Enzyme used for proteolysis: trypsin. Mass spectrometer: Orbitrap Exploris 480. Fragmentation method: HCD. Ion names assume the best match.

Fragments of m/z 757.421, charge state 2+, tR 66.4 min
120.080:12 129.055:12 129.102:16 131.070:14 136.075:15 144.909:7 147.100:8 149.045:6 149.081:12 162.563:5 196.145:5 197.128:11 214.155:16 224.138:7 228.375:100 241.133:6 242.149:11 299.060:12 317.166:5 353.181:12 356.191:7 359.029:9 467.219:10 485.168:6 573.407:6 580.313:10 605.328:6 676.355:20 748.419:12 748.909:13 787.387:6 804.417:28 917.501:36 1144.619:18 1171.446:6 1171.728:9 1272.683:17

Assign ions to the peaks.
y5 605.33
y6 676.36
y7 804.42
y8 917.50
y10 1144.62
y11 1272.68
b2 242.15
y7-NH3 787.39
b2-H2O 224.14
b3-NH3 353.18
b4-NH3 467.22
b5-NH3 580.31
a2 214.16
p-H2O^2 748.42
p-NH3^2 748.91
int LQN 356.19

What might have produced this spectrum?
QLQNIIQATSREI
Reliability: near certain, 99%
Other possibilities: -